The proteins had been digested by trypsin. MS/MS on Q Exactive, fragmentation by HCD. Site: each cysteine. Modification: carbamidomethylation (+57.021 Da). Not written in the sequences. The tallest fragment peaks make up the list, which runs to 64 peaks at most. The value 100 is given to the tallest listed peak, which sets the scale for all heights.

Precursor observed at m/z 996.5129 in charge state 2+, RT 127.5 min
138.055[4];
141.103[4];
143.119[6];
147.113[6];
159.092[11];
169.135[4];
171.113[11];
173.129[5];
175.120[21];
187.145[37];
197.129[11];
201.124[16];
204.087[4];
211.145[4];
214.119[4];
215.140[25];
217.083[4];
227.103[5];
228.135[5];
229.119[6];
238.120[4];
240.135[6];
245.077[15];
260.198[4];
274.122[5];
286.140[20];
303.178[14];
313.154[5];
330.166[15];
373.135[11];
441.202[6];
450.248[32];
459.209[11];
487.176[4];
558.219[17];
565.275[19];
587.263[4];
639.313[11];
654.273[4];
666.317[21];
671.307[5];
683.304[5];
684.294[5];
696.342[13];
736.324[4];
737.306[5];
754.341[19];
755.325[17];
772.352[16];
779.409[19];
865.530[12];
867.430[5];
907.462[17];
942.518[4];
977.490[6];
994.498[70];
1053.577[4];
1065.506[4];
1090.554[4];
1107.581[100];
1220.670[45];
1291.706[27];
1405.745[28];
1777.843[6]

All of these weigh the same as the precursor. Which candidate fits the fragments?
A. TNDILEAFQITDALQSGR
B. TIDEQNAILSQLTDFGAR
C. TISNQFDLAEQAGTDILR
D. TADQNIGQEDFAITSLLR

B.

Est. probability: 0.99
Marked peaks:
int. LS-CO	173.129
y1	175.120
a2	187.145
b2-H2O	197.129
int. LS	201.124
b2	215.140
int. TD	217.083
int. ID	229.119
int. DE	245.077
y3	303.178
b3	330.166
int. DEQ	373.135
b4-H2O	441.202
y4	450.248
b4	459.209
int. DEQN	487.176
y5	565.275
b5	587.263
y6	666.317
b6-H2O	683.304
b6-NH3	684.294
b7-H2O	754.341
b7-NH3	755.325
b7	772.352
y7	779.409
b8-H2O	867.430
y8	907.462
y9	994.498
y10-NH3	1090.554
y10	1107.581
y11	1220.670
y12	1291.706
y13	1405.745